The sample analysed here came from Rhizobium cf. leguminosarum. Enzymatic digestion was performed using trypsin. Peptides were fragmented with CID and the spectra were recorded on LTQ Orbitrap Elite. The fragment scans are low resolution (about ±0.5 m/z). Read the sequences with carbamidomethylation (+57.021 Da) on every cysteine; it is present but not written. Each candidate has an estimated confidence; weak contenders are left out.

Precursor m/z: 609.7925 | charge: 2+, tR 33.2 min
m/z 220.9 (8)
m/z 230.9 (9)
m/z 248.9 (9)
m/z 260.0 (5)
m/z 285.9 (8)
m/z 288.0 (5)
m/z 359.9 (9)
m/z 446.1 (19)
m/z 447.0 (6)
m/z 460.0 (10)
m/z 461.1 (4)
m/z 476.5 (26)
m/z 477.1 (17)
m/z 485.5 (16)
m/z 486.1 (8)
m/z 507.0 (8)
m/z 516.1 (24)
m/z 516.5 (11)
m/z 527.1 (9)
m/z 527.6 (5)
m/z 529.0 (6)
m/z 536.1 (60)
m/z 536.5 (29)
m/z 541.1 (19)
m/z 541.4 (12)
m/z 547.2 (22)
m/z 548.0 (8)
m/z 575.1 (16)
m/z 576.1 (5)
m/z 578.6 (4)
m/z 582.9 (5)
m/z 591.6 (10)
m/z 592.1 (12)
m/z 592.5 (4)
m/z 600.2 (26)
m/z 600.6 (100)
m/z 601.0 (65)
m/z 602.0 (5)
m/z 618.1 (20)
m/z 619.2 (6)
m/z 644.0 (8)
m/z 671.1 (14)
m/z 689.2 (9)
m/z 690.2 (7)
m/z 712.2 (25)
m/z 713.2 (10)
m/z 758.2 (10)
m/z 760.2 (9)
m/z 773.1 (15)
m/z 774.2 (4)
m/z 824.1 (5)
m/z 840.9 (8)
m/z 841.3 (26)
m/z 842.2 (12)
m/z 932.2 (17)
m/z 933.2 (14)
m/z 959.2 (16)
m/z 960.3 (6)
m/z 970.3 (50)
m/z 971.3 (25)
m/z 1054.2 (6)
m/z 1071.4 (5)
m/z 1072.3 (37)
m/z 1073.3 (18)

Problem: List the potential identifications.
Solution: FTEEHEWLK
ID confidence: 99%

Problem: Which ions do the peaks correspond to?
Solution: [(220.9, "a2"), (230.9, "b2-H2O"), (248.9, "b2"), (260.0, "y2"), (288.0, "y4^2"), (359.9, "b3-H2O"), (446.1, "y3"), (447.0, "y3 isotope"), (485.5, "y7^2"), (507.0, "b4"), (536.1, "y8^2"), (575.1, "y4"), (576.1, "y4 isotope"), (600.6, "precursor-H2O^2"), (644.0, "b5"), (712.2, "y5"), (713.2, "y5 isotope"), (773.1, "b6"), (774.2, "b6 isotope"), (841.3, "y6"), (842.2, "y6 isotope"), (959.2, "b7"), (960.3, "b7 isotope"), (970.3, "y7"), (971.3, "y7 isotope"), (1071.4, "y8"), (1072.3, "b8"), (1073.3, "b8 isotope")]

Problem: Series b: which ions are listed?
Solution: b2, b4, b5, b6, b7 and b8.

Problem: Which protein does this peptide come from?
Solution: Glycine cleavage system H protein (gcvH, A0A1S9GPP2, Rhizobium laguerreae), residues 4 to 12 (shared; other genes: 1).

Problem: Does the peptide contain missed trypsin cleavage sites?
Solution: There are none.

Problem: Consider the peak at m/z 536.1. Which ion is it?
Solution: m/z 536.1 corresponds to y8^2, i.e. the last 8 residues (TEEHEWLK), charge 2+.